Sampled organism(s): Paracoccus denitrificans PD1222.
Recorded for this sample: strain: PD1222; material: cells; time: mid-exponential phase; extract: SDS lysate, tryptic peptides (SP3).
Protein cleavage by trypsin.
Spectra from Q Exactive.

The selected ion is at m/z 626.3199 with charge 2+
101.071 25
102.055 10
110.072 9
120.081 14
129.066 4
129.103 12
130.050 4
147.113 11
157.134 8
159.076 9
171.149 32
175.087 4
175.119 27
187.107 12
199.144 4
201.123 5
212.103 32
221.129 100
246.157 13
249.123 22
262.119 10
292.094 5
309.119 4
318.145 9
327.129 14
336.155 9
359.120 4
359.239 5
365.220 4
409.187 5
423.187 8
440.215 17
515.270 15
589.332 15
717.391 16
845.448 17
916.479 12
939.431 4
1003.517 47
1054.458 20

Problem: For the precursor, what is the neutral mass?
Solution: (m/z − 1.00728) × 2 = 1250.625 Da.

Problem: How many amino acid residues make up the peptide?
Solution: It contains 11 residues.

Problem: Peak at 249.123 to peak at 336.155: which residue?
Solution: The distance between the peaks is 87.032, which fits the residue mass of serine (S), 87.032.

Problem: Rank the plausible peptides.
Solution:
- TFSAQQTEIAR, probability 0.99

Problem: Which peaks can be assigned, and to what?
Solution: imm Q 101.071, imm E 102.055, imm F 120.081, internal SA 159.076, y1 175.119, a2 221.129, y2 246.157, b2 249.123, b3-18 318.145, b3 336.155, y3 359.239, y5 589.332, y6 717.391, y7 845.448, y8 916.479, y9 1003.517

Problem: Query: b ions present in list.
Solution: b2 and b3.

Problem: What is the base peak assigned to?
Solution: m/z: 221.129 | Ion: a2 | Description: the first 2 residues (TF), charge 1+, minus CO

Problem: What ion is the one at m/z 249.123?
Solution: That's b2 at m/z 249.123, in other words the first 2 residues (TF), charge 1+.

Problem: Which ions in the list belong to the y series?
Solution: y1, y2, y3, y5, y6, y7, y8 and y9.